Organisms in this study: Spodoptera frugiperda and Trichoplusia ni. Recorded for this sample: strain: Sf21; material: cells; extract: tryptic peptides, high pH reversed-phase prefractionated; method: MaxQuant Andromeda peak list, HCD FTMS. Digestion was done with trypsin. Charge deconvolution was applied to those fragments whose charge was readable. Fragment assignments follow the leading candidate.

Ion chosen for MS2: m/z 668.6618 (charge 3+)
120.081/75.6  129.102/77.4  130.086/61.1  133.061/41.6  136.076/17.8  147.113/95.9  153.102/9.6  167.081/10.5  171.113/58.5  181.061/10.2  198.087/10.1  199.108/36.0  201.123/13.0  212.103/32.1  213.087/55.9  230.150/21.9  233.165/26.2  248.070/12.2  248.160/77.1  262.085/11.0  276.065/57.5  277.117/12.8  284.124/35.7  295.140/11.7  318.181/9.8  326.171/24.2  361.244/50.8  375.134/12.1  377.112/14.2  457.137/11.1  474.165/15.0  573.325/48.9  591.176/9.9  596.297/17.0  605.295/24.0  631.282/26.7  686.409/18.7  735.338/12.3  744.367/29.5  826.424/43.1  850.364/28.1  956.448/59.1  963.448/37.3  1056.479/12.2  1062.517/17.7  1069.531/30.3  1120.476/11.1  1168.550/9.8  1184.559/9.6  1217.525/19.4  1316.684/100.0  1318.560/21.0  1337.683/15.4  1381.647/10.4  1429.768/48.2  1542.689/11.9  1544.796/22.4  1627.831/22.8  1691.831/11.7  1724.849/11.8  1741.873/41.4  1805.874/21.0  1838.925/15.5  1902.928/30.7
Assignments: y1 +K (147.113); y2 +T (248.160); y3 +L (361.244); y5 +PD (573.325); y6 +I (686.409); y11 (1316.684); y12 +I (1429.768); y13 +D (1544.796); y14 +M(ox) (1691.831); y15 +N (1805.874); y16 +P (1902.928); b2 +TP (199.108); y1-H2O (129.102); y1-NH3 (130.086); y2-H2O (230.150); y14-CH4SO (1627.831); y15-CH4SO (1741.873); y16-CH4SO (1838.925); b3-H2O (295.140); a2 (171.113); int(PN) (212.103); int(PD) (213.087); int(NM(ox)) (262.085); int(DIP) (326.171); int(NM(ox)D) (377.112); int(PNM(ox)D) (474.165); int(PFRDD) (631.282); int(PFRDDI) (744.367); imm(F) (120.081)
Likeliest peptide: TPNM(ox)DIPFRDDIPDLTK
Reliability: very strong, 99%
Mods: oxidation on M4 | Elemental formula: C87H138N22O30S | Theoretical neutral mass: 2002.9670 Da | Mass error: -1.7 ppm | Explained intensity: 62% | Bond coverage: 11 of 16 | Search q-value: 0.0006 | Observed mass: 2002.964 Da